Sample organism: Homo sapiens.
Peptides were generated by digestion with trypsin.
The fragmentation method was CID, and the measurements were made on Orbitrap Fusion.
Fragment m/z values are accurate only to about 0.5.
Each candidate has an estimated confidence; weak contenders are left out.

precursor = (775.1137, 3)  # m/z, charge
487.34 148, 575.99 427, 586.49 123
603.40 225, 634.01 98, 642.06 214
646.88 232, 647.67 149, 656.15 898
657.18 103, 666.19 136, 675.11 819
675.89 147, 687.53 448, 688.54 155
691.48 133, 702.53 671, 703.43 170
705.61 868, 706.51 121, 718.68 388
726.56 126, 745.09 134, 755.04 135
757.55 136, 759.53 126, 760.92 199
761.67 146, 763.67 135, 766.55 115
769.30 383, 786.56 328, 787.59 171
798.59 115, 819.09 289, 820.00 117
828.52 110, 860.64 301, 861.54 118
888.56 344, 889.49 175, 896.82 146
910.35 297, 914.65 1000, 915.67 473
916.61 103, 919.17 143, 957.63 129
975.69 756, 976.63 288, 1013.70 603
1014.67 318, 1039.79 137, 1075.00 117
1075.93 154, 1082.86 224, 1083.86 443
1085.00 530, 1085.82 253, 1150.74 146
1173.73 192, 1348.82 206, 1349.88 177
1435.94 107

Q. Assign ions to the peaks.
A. y4 (487.34), y10++ (575.99), y5 (586.49), b4 (603.40), b10-H2O++ (646.88), b10++ (656.15), y12++ (675.11), y6 (687.53), y6 isotope (688.54), b5 (702.53), b5 isotope (703.43), b11++ (705.61), y13++ (718.68), y7 (786.56), y7 isotope (787.59), b13++ (819.09), b6 (888.56), b6 isotope (889.49), y16++ (896.82), y8 (914.65), y8 isotope (915.67), b15++ (919.17), b7-H2O (957.63), b16++ or b7 (975.69), y9 (1013.70), y9 isotope (1014.67), b17++ (1039.79), y10 (1150.74), b9 (1173.73), y12 (1348.82), y12 isotope (1349.88), y13 (1435.94)

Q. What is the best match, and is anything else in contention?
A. [TMTpro]-GLGAVWSPTHVQVTVLQAR (secure, 99%)

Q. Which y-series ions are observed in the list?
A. y4, y5, y6, y7, y8, y9, y10, y12, y13 and y16.

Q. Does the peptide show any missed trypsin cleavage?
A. None were missed.

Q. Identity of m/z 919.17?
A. For m/z 919.17, the assignment is b15++: the first 15 residues (GLGAVWSPTHVQVTV), charge 2+.